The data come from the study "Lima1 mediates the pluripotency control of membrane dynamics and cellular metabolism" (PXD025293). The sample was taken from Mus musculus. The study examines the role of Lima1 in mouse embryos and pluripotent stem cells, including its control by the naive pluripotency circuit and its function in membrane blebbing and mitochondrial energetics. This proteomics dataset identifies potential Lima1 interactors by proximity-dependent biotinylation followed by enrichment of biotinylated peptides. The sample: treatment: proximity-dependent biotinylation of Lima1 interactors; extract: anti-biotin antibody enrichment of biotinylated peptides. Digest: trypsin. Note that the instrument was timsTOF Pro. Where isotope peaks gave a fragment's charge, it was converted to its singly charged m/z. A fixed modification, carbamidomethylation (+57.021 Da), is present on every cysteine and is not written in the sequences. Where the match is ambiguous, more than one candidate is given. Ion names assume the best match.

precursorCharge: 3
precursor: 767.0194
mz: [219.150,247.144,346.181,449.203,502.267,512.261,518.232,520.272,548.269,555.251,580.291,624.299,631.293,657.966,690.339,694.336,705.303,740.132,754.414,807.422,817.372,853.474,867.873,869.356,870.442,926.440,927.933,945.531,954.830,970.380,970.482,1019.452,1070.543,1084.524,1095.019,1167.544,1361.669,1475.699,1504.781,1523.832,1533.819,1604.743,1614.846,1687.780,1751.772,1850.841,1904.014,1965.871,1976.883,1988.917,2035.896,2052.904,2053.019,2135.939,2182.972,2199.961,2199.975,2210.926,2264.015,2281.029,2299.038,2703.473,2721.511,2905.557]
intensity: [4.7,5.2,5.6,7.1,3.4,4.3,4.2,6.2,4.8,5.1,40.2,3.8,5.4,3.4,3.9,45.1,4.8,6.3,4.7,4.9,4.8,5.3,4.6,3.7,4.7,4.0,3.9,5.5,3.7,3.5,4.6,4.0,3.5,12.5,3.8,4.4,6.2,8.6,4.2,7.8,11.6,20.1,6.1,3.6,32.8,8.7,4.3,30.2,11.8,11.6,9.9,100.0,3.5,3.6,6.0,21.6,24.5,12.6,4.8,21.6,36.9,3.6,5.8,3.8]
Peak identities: 219.150 a2, 247.144 b2, 346.181 y3, 449.203 b4, 520.272 a5, 548.269 b5, 580.291 y5, 624.299 y10++, 694.336 y6, 807.422 y7, 867.873 y14-NH3++, 970.482 y8, 1084.524 y9, 1475.699 y12, 1604.743 y13, 1687.780 y14-CH4SO, 1751.772 y14, 1850.841 y15, 1965.871 y16, 1988.917 y17-CH4SO, 2035.896 y17-NH3, 2052.904 y17, 2199.975 y18, 2299.038 parent
ID: VFSDVM[Oxidation]EDLYNYINPHNGR - very high, 99%
PTMs: oxidation on M6; Calculated mass: 2298.0375 Da; Matched intensity: 65%; Backbone bonds with an ion: 14 of 18; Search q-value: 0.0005